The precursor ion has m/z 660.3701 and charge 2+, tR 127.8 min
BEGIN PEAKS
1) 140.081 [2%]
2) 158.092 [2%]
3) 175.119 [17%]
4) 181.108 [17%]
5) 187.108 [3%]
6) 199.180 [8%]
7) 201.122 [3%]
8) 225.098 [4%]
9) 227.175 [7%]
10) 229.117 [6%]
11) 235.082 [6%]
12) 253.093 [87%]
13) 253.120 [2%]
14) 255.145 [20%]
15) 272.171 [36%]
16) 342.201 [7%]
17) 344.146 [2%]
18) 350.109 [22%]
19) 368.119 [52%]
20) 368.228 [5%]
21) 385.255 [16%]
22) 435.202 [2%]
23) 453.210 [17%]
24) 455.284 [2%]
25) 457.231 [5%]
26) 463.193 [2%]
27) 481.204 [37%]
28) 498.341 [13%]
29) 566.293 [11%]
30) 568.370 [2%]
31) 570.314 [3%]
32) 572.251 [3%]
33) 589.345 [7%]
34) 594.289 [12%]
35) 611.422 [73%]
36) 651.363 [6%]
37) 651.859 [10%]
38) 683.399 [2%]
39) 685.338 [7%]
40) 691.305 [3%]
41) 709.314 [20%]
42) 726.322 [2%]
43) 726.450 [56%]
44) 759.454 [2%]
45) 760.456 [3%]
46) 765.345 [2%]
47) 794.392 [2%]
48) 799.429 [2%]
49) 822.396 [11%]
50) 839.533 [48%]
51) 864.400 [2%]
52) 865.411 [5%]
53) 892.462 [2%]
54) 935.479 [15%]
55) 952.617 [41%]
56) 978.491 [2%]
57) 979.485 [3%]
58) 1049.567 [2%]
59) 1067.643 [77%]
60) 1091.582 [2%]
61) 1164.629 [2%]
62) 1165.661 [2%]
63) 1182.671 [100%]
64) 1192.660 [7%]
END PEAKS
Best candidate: HDDLIDLIIPR
P(correct): 99%
Not ruled out: none found
Error: +0.9 ppm
Intensity explained: 90%
Cleavages seen: 10 of 10
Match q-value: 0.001
Measured neutral mass: 1318.726 Da
Order not shown by the fragments: none
Labelled peaks:
1182.671	y10
253.093	b2
1067.643	y9
611.422	y5
726.450	y6
368.119	b3
839.533	y7
952.617	y8
481.204	b4
272.171	y2
350.109	b3-18
709.314	b6
255.145	y2-17
453.210	a4
175.119	y1
385.255	y3
935.479	b8
498.341	y4
594.289	b5
566.293	a5
822.396	b7
651.859	prec-17^2
199.180	int(LI-28)
227.175	int(LI)
342.201	int(DLI)
235.082	b2-18
651.363	prec-18^2
229.117	int(DL)
457.231	int(DDLI)
368.228	y3-17
225.098	a2
201.122	int(DL-28)
691.305	b6-18
455.284	int(LIDL)
344.146	int(DDL)
463.193	b4-18
158.092	y1-17

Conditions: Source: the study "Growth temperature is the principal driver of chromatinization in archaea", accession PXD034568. The study asks what drives the large variation in nucleoid-associated protein (NAP) abundance across archaea, combining phylogenomics with quantitative proteomics. This deposit holds whole-cell extract proteomes of Methanomassiliicoccus luminyensis, used to measure relative NAP investment as a fraction of total protein. Recorded for this sample: organism: Methanomassiliicoccus luminyensis; strain: DSM 25720; material: cells; extract: whole cell extract; time: 10 days growth. Digestion: trypsin. MS2 spectra: HCD, acquired on Q Exactive.